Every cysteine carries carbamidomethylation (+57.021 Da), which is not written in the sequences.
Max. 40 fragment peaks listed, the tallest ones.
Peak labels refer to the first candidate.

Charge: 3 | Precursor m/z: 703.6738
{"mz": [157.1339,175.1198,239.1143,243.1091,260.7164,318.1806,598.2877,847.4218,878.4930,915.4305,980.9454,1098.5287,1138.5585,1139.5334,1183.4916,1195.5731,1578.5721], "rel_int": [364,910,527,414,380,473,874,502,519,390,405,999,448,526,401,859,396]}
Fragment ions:
m/z 157.1339: a2
m/z 175.1198: y1
m/z 243.1091: GGQ internal
m/z 598.2877: y10++
m/z 1098.5287: y9
m/z 1195.5731: b12
Match: LAEGGQINMPPSQTFFSER
ID confidence: low, 60%

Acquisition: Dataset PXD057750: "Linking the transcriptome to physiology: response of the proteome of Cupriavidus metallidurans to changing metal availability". Sample organism: Cupriavidus metallidurans CH34. Conditions of this sample: medium: Tris-buffered mineral salt medium with sodium gluconate. Proteins were cut into peptides with trypsin. Fragment spectra were generated by HCD and measured on Orbitrap Exploris 480.